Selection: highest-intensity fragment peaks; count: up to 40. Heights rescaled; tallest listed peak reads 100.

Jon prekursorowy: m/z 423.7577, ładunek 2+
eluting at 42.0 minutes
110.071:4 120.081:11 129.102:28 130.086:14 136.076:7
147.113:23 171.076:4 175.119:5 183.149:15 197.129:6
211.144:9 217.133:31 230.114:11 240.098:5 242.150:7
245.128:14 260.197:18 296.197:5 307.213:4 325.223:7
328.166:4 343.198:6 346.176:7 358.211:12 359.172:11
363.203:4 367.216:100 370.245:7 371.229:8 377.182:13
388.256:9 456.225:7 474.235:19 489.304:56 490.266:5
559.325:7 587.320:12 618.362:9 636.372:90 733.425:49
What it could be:
1. LPFTQLK, probability 99%
Formula: C41H67N9O10 | Calculated mass: 845.5011 Da | Protein: Type II secretion system protein E (SMUL_1489, A0AA86ALP8) | Protein's organism: Sulfurospirillum multivorans | Measured neutral mass: 845.501 Da
Assignments: 147.113 = y1, 260.197 = y2, 388.256 = y3, 489.304 = y4, 636.372 = y5, 733.425 = y6, 367.216 = y6++, 211.144 = b2, 358.211 = b3, 587.320 = b5, 129.102 = y1-H2O, 130.086 = y1-NH3, 370.245 = y3-H2O, 371.229 = y3-NH3, 618.362 = y5-H2O, 183.149 = a2, 559.325 = a5, 217.133 = internal PF-CO, 230.114 = internal TQ, 242.150 = internal QL, 245.128 = internal PF, 328.166 = internal PFT-H2O, 343.198 = internal TQL, 346.176 = internal PFT, 359.172 = internal FTQ-H2O, 377.182 = internal FTQ, 474.235 = internal PFTQ, 490.266 = internal FTQL, 120.081 = imm. F

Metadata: The study covers Sulfurospirillum multivorans and Sulfurospirillum cavolei NBRC 109482. Sample details: material: cells; extract: crude extract, short SDS gel cleanup. Protease used: trypsin. How were the spectra acquired? On Orbitrap Fusion, using HCD.